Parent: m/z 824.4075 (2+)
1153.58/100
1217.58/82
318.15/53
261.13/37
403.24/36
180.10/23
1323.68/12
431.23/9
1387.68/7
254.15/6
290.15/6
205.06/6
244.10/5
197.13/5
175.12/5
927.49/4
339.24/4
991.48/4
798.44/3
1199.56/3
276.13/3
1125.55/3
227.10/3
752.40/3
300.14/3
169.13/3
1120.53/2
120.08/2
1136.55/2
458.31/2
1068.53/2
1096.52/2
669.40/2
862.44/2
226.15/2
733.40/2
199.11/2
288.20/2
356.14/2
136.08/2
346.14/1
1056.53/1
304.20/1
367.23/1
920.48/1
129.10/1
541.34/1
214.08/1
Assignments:
175.12,y1
288.20,y2
458.31,y4
733.40,y6
862.44,y7
991.48,y8
1120.53,y9
1217.58,y10
1387.68,y12
261.13,b2
318.15,b3
431.23,b4
541.34,y5-CH4SO
669.40,y6-CH4SO
798.44,y7-CH4SO
927.49,y8-CH4SO
1056.53,y9-CH4SO
1153.58,y10-CH4SO
1199.56,y10-H2O
1323.68,y12-CH4SO
197.13,b2-CH4SO
254.15,b3-CH4SO
300.14,b3-H2O
367.23,b4-CH4SO
290.15,a3
403.24,a4
199.11,internal PE-CO
205.06,internal M[Oxidation]G
227.10,internal PE
356.14,internal PEE
What it could be:
* IM[Oxidation]GIPEEEQM[Oxidation]GLLR (99%)
Formula: C69H118N18O24S2
Explained intensity: 87%
Bonds covered: 10 of 13
Taxon: Homo sapiens
Observed mass: 1646.800 Da
Order taken from the database: I1-M2, Q9-M10, G11-L12

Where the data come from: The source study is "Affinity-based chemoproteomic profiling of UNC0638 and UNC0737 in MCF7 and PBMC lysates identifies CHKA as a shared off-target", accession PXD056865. Biological source: Homo sapiens. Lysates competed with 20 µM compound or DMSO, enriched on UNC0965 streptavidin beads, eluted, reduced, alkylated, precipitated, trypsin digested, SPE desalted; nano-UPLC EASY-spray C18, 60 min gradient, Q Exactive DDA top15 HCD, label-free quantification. Sample details: strain: peripheral blood mononuclear cells; material: whole cell lysate; extract: affinity pull-down on immobilised UNC0965 (biotinylated UNC0638). The digest was prepared with trypsin. MS/MS acquired on Q Exactive. Charge deconvolution was applied to those fragments whose charge was readable.